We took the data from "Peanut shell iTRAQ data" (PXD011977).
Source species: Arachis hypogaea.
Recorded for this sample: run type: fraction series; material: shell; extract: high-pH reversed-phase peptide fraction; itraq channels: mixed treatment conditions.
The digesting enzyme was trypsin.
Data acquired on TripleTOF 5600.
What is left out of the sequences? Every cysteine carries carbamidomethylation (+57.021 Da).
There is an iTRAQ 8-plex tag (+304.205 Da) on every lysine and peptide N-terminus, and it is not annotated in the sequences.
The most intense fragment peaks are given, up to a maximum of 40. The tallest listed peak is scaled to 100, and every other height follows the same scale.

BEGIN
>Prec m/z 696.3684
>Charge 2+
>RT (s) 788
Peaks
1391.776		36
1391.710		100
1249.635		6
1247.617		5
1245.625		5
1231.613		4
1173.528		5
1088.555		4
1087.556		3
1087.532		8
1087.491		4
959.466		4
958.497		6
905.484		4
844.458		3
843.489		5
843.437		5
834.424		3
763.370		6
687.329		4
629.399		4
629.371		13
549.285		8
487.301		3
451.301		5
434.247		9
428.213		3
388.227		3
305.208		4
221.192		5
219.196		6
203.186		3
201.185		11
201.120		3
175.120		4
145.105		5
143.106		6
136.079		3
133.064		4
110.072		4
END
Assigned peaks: 175.120: y1 | 388.227: y4 | 434.247: b1 | 487.301: y5 | 549.285: b2 | 629.371: y7 | 763.370: b4 | 834.424: b5 | 958.497: y10
Proposed peptide: EDVDAAVAAAR
Confidence: high, 99%
Precursor error: -9.8 ppm
Share of listed intensity explained: 17%
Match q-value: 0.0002
Measured neutral mass: 1390.722 Da
Order not shown by the fragments: V3-D4